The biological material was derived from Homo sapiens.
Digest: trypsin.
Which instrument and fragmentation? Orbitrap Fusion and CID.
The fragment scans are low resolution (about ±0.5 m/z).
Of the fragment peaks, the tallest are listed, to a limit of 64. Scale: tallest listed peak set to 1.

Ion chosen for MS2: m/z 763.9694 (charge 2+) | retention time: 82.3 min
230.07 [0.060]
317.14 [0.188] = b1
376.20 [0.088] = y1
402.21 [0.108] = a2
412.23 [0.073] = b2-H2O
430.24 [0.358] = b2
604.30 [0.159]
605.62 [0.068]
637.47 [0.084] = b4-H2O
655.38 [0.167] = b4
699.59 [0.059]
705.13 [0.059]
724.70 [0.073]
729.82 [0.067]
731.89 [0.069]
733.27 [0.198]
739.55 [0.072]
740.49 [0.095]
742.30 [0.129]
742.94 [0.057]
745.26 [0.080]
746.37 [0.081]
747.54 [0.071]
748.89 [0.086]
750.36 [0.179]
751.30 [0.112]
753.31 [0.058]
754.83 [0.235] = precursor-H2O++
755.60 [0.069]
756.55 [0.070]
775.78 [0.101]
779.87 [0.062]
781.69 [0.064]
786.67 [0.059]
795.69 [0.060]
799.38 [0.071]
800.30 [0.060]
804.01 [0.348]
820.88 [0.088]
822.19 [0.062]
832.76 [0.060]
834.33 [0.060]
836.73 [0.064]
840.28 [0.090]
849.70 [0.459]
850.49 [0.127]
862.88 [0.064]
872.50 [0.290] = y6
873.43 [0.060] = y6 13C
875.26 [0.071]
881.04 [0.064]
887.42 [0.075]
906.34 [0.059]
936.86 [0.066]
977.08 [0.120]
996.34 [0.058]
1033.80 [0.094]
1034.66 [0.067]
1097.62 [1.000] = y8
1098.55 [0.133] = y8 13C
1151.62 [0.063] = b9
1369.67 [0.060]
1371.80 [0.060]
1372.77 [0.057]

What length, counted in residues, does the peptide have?
10 residues.

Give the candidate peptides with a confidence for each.
(tmt)-SIPQPTNALK(tmt)
Assignment confidence: 98%
Alternative assignments: n/a

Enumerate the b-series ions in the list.
b1, b2, b4 and b9.

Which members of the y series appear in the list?
y1, y6 and y8.

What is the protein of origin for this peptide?
Disheveled-associated activator of morphogenesis 1 (DAAM1, Q9Y4D1), residues 602 to 611.